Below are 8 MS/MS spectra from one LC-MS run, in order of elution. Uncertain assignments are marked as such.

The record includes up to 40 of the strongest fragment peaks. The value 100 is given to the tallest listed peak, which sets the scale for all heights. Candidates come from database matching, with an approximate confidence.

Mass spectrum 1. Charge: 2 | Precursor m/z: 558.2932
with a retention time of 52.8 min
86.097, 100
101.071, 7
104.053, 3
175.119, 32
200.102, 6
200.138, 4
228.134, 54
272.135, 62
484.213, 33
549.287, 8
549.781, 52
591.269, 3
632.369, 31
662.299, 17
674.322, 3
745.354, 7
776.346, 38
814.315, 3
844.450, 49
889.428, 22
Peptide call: RDPDLISGSR, 60%
Measured neutral mass: 1114.572 Da
Ions assigned:
86.097, 100 [imm L/I]
101.071, 7 [n/a]
104.053, 3 [n/a]
175.119, 32 [y1]
200.102, 6 [n/a]
200.138, 4 [n/a]
228.134, 54 [n/a]
272.135, 62 [b2]
484.213, 33 [b4]
549.287, 8 [parent-H2O^2]
549.781, 52 [parent-NH3^2]
591.269, 3 [n/a]
632.369, 31 [y6]
662.299, 17 [n/a]
674.322, 3 [n/a]
745.354, 7 [n/a]
776.346, 38 [n/a]
814.315, 3 [n/a]
844.450, 49 [y8]
889.428, 22 [n/a]
Likely co-fragmented peptide: ININAQC[Carbamidomethyl]QR, 2+, precursor 558.78. Ions: b2 228.134, y4 591.269, y5 662.299, y6 776.346, y7 889.428

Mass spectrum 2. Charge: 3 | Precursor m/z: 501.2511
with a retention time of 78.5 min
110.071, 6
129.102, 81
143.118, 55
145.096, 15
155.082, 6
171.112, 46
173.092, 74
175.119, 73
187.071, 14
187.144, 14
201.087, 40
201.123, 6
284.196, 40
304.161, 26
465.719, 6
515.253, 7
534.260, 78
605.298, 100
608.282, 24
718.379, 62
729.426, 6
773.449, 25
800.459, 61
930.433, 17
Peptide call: no reliable match
Measured neutral mass: 1500.731 Da

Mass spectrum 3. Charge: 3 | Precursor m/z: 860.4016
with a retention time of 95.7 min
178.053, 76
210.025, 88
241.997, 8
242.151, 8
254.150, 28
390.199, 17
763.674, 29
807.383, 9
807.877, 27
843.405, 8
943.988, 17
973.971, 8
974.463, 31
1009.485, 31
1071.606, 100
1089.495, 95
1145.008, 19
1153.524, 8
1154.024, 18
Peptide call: unknown
Measured neutral mass: 2578.183 Da

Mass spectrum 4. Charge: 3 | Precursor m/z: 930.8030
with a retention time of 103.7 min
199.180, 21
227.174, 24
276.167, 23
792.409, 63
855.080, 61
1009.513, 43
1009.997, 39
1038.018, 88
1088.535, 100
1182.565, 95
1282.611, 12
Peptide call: no confident match
Measured neutral mass: 2789.387 Da

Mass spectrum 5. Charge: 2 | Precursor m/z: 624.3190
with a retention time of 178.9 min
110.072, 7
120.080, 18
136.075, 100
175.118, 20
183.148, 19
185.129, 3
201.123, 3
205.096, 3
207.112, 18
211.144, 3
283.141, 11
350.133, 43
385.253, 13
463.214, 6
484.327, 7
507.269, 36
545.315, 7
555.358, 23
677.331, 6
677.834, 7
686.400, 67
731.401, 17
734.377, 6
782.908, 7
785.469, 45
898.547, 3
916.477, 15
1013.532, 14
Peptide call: YAPGQWALWR, 90%
Modifications: none
Calculated monoisotopic mass: 1246.6247 Da
Backbone bonds with an ion: 5 of 9
Taxon: Pseudomonas putida
Measured neutral mass: 1246.623 Da
Order not shown by the fragments: Y1-A2, G4-Q5, A7-W9
Ions assigned:
110.072, 7 [n/a]
120.080, 18 [n/a]
136.075, 100 [imm Y]
175.118, 20 [y1]
183.148, 19 [n/a]
185.129, 3 [internal-AL]
201.123, 3 [n/a]
205.096, 3 [n/a]
207.112, 18 [a2]
211.144, 3 [n/a]
283.141, 11 [internal-PGQ]
350.133, 43 [n/a]
385.253, 13 [n/a]
463.214, 6 [n/a]
484.327, 7 [n/a]
507.269, 36 [y8^2]
545.315, 7 [y4]
555.358, 23 [n/a]
677.331, 6 [n/a]
677.834, 7 [n/a]
686.400, 67 [n/a]
731.401, 17 [y5]
734.377, 6 [n/a]
782.908, 7 [n/a]
785.469, 45 [n/a]
898.547, 3 [n/a]
916.477, 15 [y7]
1013.532, 14 [y8]

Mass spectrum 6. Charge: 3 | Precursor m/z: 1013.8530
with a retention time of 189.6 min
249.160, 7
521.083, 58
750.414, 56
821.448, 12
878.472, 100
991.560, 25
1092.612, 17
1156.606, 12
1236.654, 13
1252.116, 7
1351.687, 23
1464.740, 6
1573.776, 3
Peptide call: none found
Measured neutral mass: 3038.537 Da

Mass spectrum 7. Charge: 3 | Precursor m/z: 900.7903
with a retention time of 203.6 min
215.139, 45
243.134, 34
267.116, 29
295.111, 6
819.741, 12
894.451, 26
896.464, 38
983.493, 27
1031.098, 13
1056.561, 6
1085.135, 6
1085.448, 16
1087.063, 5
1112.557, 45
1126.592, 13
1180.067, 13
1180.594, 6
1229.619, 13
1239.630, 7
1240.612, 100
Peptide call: EIVGEKELVDFTVEESPFDRFSK, 90%
Modifications: none
Calculated monoisotopic mass: 2699.3330 Da
Backbone bonds with an ion: 6 of 22
Taxon: Pseudomonas putida
Measured neutral mass: 2699.349 Da
Order not shown by the fragments: E1-I2, G4-E5, K6-E14, P17-K23
Ions assigned:
215.139, 45 [a2]
243.134, 34 [b2]
267.116, 29 [n/a]
295.111, 6 [n/a]
819.741, 12 [n/a]
894.451, 26 [n/a]
896.464, 38 [y7]
983.493, 27 [y8]
1031.098, 13 [n/a]
1056.561, 6 [n/a]
1085.135, 6 [n/a]
1085.448, 16 [n/a]
1087.063, 5 [y18^2]
1112.557, 45 [y9]
1126.592, 13 [n/a]
1180.067, 13 [y20^2]
1180.594, 6 [n/a]
1229.619, 13 [y21^2]
1239.630, 7 [n/a]
1240.612, 100 [n/a]

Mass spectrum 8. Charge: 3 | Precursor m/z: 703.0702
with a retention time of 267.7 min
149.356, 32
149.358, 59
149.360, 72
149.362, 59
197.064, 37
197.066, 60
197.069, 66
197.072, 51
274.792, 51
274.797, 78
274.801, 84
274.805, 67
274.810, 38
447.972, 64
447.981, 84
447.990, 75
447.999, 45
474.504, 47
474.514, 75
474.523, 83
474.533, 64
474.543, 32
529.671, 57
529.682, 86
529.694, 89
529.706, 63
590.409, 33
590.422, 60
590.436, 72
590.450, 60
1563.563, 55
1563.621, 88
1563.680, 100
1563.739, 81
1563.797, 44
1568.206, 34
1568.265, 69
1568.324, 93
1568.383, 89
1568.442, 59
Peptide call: not identified
Measured neutral mass: 2106.189 Da

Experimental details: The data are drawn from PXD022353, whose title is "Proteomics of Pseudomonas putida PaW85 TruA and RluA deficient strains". Sample from Pseudomonas putida KT2440. Proteins were cut into peptides with trypsin. MS instrument: LTQ Orbitrap XL.